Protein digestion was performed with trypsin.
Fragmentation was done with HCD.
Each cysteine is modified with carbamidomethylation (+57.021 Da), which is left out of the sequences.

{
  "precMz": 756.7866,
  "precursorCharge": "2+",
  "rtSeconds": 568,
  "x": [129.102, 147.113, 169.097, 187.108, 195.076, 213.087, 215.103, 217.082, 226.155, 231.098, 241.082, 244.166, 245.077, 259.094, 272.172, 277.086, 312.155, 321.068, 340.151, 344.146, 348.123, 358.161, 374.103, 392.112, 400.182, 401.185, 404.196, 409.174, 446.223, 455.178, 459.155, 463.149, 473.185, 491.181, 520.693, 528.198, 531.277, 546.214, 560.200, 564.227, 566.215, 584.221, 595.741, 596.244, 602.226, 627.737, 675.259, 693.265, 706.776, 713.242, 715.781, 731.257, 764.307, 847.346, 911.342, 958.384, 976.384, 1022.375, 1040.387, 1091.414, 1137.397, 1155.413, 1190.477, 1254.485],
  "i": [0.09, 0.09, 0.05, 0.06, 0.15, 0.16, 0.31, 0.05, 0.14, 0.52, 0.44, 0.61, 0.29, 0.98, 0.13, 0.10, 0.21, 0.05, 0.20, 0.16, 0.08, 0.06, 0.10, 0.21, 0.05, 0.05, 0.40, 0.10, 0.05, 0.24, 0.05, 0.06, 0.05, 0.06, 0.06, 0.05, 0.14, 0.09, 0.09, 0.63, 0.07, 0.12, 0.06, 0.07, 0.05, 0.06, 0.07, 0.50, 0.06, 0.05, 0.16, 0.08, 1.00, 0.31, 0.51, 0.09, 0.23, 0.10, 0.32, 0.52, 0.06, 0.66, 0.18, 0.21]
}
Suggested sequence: EEVDEM[Oxidation]AECCPK
Match probability: 0.99
Modifications: oxidation on M6
Formula: C58H93N15O26S3
Calculated mass: 1511.5578 Da
Precursor error: +0.5 ppm
Explained intensity: 87%
Bonds covered: 10 of 11
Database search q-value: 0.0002
Order not fixed by the main ion series: none
Ions assigned: y1-H2O 129.102; y1 147.113; internal VD-CO 187.108; internal VD 215.103; internal DE-CO 217.082; y2-H2O 226.155; a2 231.098; b2-H2O 241.082; y2 244.166; internal DE 245.077; b2 259.094; internal EM[Oxidation] 277.086; internal CC 321.068; b3-H2O 340.151; internal EVD 344.146; internal EM[Oxidation]A 348.123; b3 358.161; internal DEM[Oxidation]-H2O 374.103; internal DEM[Oxidation] 392.112; y3 404.196; b4-H2O 455.178; internal DEM[Oxidation]A 463.149; b4 473.185; internal VDEM[Oxidation] 491.181; y8^2 520.693; y4-H2O 546.214; y4 564.227; b5-H2O 584.221; y10-CH4SO^2 595.741; y10-CH4SO^2 iso1 596.244; b5 602.226; y10^2 627.737; y5-H2O 675.259; y5 693.265; b6-H2O 731.257; y6 764.307; y7-CH4SO 847.346; y7 911.342; y8-CH4SO 976.384; y8-H2O 1022.375; y8 1040.387; y9-CH4SO 1091.414; y9-H2O 1137.397; y9 1155.413; y10-CH4SO 1190.477; y10 1254.485